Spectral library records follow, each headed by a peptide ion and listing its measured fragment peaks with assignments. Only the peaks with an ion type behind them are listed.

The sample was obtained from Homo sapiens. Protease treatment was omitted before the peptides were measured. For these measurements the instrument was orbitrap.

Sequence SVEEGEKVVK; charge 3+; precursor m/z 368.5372
    84.044 ... 57 "immonium E-H2O"
    84.081 ... 159 "immonium K-NH3"
    102.056 ... 74 "immonium E"
    129.103 ... 268 "y1-H2O"
    130.087 ... 157 "y1-NH3"
    147.113 ... 226 "y1"
    159.113 ... 1000 "a2"
    187.072 ... 46 "int EG"
    187.108 ... 120 "b2"
    201.124 ... 48 "int VE-CO"
    229.120 ... 38 "int VE"
    246.182 ... 77 "y2"
    345.250 ... 34 "y3"
    394.733 ... 21 "y7++"
    414.236 ... 57 "int GEKV"
    459.251 ... 56 "y8++"
    473.346 ... 63 "y4"
    659.409 ... 302 "y6"
    770.435 ... 127 "y7-H2O"
    788.451 ... 67 "y7"
    899.486 ... 611 "y8-H2O"
    1016.567 ... 49 "y9"
Probability: 0.99

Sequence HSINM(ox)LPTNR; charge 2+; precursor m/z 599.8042
    86.097 ... 94 "immonium L/I"
    110.072 ... 1000 "immonium H"
    175.119 ... 218 "y1"
    197.105 ... 60 "a2"
    225.098 ... 511 "b2"
    338.182 ... 54 "b3"
    470.238 ... 55 "y4-NH3"
    487.264 ... 283 "y4"
    683.384 ... 76 "y6-CH4SO"
    712.345 ... 58 "b6"
    747.382 ... 44 "y6"
    797.426 ... 268 "y7-CH4SO"
    861.426 ... 212 "y7"
    910.513 ... 382 "y8-CH4SO"
    974.511 ... 234 "y8"
    997.546 ... 463 "y9-CH4SO"
    1061.545 ... 379 "y9"
Probability: 0.99

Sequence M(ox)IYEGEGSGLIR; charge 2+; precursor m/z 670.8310
    102.056 ... 11 "immonium E"
    136.076 ... 134 "immonium Y"
    175.120 ... 83 "y1"
    197.128 ... 13 "b2-CH4SO"
    233.132 ... 726 "a2"
    261.128 ... 166 "b2"
    265.117 ... 21 "int YE-CO"
    288.203 ... 23 "y2"
    293.112 ... 19 "int YE"
    360.191 ... 24 "b3-CH4SO"
    424.190 ... 156 "b3"
    458.307 ... 16 "y4"
    489.235 ... 19 "b4-CH4SO"
    602.373 ... 142 "y6"
    731.397 ... 50 "y7"
    788.427 ... 611 "y8"
    899.460 ... 50 "y9-H2O"
    917.471 ... 510 "y9"
    1062.522 ... 19 "y10-H2O"
    1080.534 ... 1000 "y10"
    1193.610 ... 30 "y11"
Probability: 0.99